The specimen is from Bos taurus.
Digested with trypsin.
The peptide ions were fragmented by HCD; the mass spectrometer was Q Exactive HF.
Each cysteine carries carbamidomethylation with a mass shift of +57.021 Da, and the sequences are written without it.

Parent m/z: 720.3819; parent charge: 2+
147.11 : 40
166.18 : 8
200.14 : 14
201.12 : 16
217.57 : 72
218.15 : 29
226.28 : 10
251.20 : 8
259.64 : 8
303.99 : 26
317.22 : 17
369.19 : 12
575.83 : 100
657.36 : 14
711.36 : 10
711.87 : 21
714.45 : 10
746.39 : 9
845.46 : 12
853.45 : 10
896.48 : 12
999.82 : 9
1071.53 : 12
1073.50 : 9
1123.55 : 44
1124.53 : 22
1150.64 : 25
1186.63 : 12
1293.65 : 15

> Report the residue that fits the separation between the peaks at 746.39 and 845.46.
Gap of 99.07 observed, consistent with residue mass 99.07 for valine (V).

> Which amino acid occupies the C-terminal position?
Lysine, symbol K.

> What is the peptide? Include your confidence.
1. RPDITYVYDVAK, confident, 99%

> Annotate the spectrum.
147.11 = y1, 200.14 = y2-H2O, 201.12 = y2-NH3, 218.15 = y2, 317.22 = y3, 369.19 = b3, 711.87 = precursor-NH3²⁺, 746.39 = b6, 845.46 = b7, 1123.55 = b9, 1293.65 = b11

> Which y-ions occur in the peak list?
y1, y2 and y3.

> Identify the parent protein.
NEK6-subfamily protein kinase (NEK7, A0AAA9TMM9), residues 296 to 307.

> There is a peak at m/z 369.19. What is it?
The ion at m/z 369.19 is b3, corresponding to the first 3 residues (RPD), charge 1+.

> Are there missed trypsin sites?
None present.